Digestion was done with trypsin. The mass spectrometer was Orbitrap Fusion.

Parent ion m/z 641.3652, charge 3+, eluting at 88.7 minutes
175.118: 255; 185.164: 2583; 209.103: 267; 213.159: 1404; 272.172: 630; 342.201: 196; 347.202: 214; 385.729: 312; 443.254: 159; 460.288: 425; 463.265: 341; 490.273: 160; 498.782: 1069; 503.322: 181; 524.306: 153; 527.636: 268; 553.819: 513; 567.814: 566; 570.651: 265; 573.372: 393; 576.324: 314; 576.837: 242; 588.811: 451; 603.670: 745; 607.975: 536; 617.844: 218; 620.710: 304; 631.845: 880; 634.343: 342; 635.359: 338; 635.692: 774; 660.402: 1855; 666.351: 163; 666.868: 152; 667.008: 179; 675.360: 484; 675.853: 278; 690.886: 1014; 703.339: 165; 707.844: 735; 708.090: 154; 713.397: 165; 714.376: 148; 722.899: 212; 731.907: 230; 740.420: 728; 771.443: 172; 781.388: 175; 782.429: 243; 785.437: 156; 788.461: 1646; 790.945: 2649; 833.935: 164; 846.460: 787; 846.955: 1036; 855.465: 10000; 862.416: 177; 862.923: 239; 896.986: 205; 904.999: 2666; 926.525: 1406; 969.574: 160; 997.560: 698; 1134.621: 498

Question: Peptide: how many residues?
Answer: Residues: 17.

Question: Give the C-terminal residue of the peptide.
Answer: That is arginine (R).

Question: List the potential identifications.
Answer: IVETVLRDAHQSLLATR [near certain]

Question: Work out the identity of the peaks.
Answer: y1 175.118; a2 185.164; internal AH 209.103; b2 213.159; b3 342.201; y3 347.202; y7-H2O++ 385.729; b4 443.254; y4 460.288; y8++ 463.265; y9++ 498.782; b5-H2O 524.306; y14+++ 527.636; b10++ 567.814; y5 573.372; y16+++ 603.670; b11++ 631.845; y11++ 634.343; prec-H2O+++ 635.359; prec-NH3+++ 635.692; y6 660.402; b12-H2O++ 666.351; b12++ 675.360; y12++ 690.886; b13-H2O++ 722.899; b13++ 731.907; y13++ 740.420; y7-NH3 771.443; y14-NH3++ 782.429; y7 788.461; y14++ 790.945; y15-H2O++ 846.460; y15-NH3++ 846.955; y15++ 855.465; y16++ 904.999; b8 926.525; a9 969.574; b9 997.560; b10 1134.621